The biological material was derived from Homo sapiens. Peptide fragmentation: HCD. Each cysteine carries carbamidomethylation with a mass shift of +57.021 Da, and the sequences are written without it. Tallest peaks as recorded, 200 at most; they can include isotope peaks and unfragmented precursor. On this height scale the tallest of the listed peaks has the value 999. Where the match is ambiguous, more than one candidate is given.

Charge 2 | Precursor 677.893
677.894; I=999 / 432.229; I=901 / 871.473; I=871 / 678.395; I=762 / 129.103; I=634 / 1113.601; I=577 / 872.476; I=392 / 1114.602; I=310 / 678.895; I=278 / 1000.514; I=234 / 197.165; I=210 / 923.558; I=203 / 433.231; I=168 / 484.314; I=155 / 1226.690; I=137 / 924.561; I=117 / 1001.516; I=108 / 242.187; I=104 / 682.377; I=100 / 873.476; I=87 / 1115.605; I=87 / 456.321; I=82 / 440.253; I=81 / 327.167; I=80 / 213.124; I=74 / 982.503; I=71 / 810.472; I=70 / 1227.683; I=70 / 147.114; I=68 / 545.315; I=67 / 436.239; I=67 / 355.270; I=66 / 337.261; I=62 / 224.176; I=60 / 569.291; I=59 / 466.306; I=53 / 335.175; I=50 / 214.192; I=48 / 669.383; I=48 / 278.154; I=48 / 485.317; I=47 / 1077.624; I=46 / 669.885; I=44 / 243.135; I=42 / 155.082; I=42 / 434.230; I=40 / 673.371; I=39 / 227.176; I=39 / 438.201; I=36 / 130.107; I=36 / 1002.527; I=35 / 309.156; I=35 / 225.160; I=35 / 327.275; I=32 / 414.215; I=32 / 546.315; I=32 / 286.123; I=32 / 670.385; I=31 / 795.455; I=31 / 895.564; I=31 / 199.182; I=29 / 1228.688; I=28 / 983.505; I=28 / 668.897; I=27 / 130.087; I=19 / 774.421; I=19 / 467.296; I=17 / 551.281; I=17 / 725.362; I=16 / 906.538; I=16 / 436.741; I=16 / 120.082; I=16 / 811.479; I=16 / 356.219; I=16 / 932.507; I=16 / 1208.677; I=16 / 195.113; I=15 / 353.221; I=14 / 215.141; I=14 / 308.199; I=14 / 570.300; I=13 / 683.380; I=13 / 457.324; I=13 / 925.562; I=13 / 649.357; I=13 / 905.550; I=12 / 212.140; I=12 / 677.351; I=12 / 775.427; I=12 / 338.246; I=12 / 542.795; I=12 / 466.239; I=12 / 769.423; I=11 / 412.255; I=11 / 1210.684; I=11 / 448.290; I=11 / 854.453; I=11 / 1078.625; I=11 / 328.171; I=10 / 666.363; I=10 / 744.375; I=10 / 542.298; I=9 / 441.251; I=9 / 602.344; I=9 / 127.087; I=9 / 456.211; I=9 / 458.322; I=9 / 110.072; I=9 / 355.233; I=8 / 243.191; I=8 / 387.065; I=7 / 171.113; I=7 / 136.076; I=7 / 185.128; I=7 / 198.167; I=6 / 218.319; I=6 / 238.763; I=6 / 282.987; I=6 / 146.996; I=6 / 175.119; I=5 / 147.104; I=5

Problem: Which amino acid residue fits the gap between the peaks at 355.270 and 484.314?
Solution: A residue mass of 129.043, that of glutamate (E), matches the observed gap of 129.044.

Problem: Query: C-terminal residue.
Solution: K = lysine.

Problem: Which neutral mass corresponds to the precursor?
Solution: In daltons, 1353.771, from (m/z − 1.00728) × 2.

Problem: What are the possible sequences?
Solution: KILEPTQIPGMK (secure)

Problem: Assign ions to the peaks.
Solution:
147.114: y1+
278.154: y2+
335.175: y3+
432.229: y4+
545.315: y5+
673.371: y6+
774.421: y7+
871.473: y8+
436.239: y8++
1000.514: y9+
1113.601: y10+
1226.690: y11+
242.187: b2+
355.270: b3+
484.314: b4+
810.472: b7+
923.558: b8+
1077.624: b10+
1208.677: b11+
129.103: y1-H2O+
130.087: y1-NH3+
414.215: y4-H2O+
854.453: y8-NH3+
982.503: y9-H2O+
224.176: b2-H2O+
225.160: b2-NH3+
337.261: b3-H2O+
338.246: b3-NH3+
466.306: b4-H2O+
905.550: b8-H2O+
906.538: b8-NH3+
214.192: a2+
327.275: a3+
456.321: a4+
895.564: a8+
669.383: p-NH3++
677.894: p++
127.087: internal PG-CO
155.082: internal PG
199.182: internal IL-CO
215.141: internal LE-CO
227.176: internal IL
243.135: internal LE
286.123: internal PGM
309.156: internal PTQ-H2O
327.167: internal PTQ
356.219: internal ILE
440.253: internal PTQI
456.211: internal EPTQ
130.107: y1-H2O+ iso1
243.191: b2+ iso1
328.171: internal PTQ iso1
433.231: y4+ iso1
434.230: y4+ iso2
436.741: y8++ iso1
457.324: a4+ iso1
485.317: b4+ iso1
546.315: y5+ iso1
669.885: p-NH3++ iso1
670.385: p-NH3++ iso2
678.395: p++ iso1
678.895: p++ iso2
775.427: y7+ iso1
811.479: b7+ iso1
872.476: y8+ iso1
873.476: y8+ iso2
924.561: b8+ iso1
925.562: b8+ iso2
983.505: y9-H2O+ iso1
1001.516: y9+ iso1
1002.527: y9+ iso2
1078.625: b10+ iso1
1114.602: y10+ iso1
1115.605: y10+ iso2
1227.683: y11+ iso1
1228.688: y11+ iso2

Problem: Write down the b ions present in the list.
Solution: b2, b3, b4, b7, b8, b10 and b11.

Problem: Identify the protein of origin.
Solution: Ecto-ADP-ribosyltransferase 3 (ART3, Q13508), residues 315 to 326.

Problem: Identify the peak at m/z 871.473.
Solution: m/z 871.473 is labelled y8+, which refers to the last 8 residues (PTQIPGMK), charge 1+.